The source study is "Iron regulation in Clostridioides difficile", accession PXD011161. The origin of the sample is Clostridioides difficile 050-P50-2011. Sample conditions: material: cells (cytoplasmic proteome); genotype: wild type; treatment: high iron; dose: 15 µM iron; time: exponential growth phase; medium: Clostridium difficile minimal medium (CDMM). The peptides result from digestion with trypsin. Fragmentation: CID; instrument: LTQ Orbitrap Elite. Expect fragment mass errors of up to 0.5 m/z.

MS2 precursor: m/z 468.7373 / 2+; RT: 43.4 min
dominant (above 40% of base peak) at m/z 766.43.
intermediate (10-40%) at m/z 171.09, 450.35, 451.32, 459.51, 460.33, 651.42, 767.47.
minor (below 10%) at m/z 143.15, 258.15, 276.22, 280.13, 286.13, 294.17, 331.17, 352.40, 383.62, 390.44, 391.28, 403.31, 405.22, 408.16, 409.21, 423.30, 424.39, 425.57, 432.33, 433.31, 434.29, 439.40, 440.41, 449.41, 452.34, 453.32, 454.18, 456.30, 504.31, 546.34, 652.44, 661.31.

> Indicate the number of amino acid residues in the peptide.
It has 8 residues.

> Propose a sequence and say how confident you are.
AVDFIDEK
Confidence: 0.99

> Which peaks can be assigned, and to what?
{"766.43": "y6", "767.47": "y6 13C", "459.51": "precursor-H2O^2", "171.09": "b2", "651.42": "y5", "433.31": "b4", "661.31": "b6", "391.28": "y3", "276.22": "y2", "143.15": "a2", "504.31": "y4", "286.13": "b3", "652.44": "y5 13C", "546.34": "b5", "434.29": "b4 13C"}

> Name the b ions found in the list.
b2, b3, b4, b5 and b6.

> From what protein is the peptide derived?
UbiD family decarboxylase (KRQ00_002763, A0A9P3YSS8), residues 10 to 17 (not unique: other genes encoding it, 4).

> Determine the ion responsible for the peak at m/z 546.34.
At m/z 546.34: b5, corresponding to the first 5 residues (AVDFI), charge 1+.